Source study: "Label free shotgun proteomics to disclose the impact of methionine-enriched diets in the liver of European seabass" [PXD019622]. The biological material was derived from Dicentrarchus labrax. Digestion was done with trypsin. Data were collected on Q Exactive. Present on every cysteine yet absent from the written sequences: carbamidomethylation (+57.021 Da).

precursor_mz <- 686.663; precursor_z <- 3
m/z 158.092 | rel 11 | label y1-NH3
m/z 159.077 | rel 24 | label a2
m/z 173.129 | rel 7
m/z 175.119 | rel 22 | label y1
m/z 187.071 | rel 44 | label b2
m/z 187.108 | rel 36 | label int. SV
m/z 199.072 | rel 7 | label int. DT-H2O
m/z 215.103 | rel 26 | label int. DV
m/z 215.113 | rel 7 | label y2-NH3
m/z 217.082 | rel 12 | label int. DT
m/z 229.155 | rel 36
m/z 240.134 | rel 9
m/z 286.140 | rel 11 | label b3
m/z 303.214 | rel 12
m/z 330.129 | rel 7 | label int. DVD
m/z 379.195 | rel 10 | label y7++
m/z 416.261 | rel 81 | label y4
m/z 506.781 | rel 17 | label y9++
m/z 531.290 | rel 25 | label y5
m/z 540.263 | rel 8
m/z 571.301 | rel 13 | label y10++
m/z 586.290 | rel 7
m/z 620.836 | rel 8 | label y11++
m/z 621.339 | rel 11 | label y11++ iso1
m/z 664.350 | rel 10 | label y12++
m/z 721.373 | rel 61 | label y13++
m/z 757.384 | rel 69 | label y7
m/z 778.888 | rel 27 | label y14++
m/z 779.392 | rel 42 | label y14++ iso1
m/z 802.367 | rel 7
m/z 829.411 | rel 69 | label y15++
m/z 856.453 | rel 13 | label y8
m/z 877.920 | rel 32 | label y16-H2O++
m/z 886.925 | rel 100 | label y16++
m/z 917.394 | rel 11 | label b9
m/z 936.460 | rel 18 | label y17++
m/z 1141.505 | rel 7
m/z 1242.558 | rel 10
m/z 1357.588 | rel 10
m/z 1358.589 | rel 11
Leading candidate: ADVDTDNSVERVPEDLAGR
Confidence in the match: 0.99
Molecular formula: C83H136N26O35; Calculated mass: 2056.9661 Da; Explained intensity: 87%; Cleavages seen: 14 of 18; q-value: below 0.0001; Protein match: Soluble scavenger receptor cysteine-rich domain-containing protein SSC5D (LOC127367859, A0A8C4EB76); Location: 1240-1258; Protein's organism: Dicentrarchus labrax; Neutral mass: 2056.967 Da; Residues the ladder does not order: A1-D2, P13-E14, L16-G18